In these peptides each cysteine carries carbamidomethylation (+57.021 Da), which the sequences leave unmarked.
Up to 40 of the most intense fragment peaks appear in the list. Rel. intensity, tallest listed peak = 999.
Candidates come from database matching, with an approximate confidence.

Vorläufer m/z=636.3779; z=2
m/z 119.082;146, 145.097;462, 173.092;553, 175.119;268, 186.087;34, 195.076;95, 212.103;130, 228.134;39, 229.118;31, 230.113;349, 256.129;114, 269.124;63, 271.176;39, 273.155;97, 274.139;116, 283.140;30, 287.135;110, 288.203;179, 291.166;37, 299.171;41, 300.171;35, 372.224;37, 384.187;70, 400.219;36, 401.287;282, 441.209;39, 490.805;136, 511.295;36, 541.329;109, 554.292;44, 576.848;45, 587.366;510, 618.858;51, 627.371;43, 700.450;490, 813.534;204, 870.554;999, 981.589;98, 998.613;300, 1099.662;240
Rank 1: TATQGLLWLIR (confidence 99%)
Chemical formula: C59H98N16O15
Error: +1.2 ppm
Backbone bonds with an ion: 9 of 10
Source protein: Probable het-c2 protein (A0A0F7SK21)
Measured neutral mass: 1270.741 Da
Stretches of unproven order: T1-A2
Annotation: 145.097 [a2], 173.092 [b2], 175.119 [y1], 186.087 [int(QG)], 212.103 [int(TQ-H2O)], 230.113 [int(TQ)], 256.129 [b3-H2O], 269.124 [int(TQG-H2O)], 271.176 [y2-NH3], 274.139 [b3], 287.135 [int(TQG)], 288.203 [y2], 299.171 [int(QGL)], 300.171 [int(LW)], 384.187 [b4-H2O], 400.219 [int(TQGL)], 401.287 [y3], 441.209 [b5-H2O], 541.329 [y9-H2O²⁺], 554.292 [b6-H2O], 576.848 [y10-H2O²⁺], 587.366 [y4], 627.371 [precursor-H2O²⁺], 700.450 [y5], 813.534 [y6], 870.554 [y7], 981.589 [y8-NH3], 998.613 [y8], 1099.662 [y9]

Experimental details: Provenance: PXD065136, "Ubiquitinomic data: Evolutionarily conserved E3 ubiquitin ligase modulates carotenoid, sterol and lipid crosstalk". Source organism: Phaffia rhodozyma. Experimental condition: strain: CBS 6938; material: cells; time: 12 h culture; extract: K-ε-GG ubiquitin remnant peptide enrichment. Proteolysis was carried out with trypsin. Measured on Q Exactive HF-X (HCD).